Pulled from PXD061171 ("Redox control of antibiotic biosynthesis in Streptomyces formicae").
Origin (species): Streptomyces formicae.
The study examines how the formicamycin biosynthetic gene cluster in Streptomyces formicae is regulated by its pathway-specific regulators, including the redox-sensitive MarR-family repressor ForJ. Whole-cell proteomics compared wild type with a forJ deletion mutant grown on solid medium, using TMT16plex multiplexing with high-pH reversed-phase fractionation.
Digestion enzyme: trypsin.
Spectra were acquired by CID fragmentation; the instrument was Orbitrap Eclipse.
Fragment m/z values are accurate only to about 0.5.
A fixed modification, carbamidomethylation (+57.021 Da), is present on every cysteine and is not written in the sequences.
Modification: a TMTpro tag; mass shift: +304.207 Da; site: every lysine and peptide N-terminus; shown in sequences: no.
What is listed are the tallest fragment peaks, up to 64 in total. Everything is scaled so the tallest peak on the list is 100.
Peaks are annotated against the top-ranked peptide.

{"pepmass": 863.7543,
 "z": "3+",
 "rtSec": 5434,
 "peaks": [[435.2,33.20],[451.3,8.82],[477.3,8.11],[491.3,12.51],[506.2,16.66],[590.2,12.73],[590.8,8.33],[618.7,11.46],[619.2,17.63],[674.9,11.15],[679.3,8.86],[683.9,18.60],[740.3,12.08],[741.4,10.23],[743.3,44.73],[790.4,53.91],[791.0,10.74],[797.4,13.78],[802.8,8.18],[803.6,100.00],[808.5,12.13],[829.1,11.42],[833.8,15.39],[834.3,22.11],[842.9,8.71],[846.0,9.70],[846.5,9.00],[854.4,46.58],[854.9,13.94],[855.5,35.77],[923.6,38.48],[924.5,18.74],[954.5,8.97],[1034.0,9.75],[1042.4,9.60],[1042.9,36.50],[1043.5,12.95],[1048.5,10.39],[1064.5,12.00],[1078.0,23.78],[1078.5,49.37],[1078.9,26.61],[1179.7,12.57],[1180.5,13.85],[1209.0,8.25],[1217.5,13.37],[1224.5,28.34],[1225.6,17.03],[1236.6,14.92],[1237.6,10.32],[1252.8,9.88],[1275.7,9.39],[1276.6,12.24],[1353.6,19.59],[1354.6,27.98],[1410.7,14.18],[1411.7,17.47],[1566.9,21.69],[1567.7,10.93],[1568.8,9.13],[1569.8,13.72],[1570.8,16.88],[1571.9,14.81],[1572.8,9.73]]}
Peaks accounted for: y3 (435.2), y4 (506.2), y6 (740.3), y7 (797.4), y8 (854.4), y9 2+ (477.3), y11 (1179.7), y11 2+ (590.2), y12 (1236.6), y12 2+ (618.7), y15 2+ (833.8), b1 (491.3), b4 (808.5), b5 (923.6), b7 (1224.5), b8 (1353.6), b9 (1410.7), b16 2+ (1042.9), b17 2+ (1078.5), y10-H2O (1064.5), b4-H2O (790.4), b5 13C (924.5), b7 13C (1225.6), y12 13C (1237.6)
Best candidate: WLGFDWDEGPEVGGPHAPYR 0.99
Precursor error: +0.1 ppm
Bond coverage: 12 of 19
From protein: Glutamate--tRNA ligase (gltX, A0A291QH24)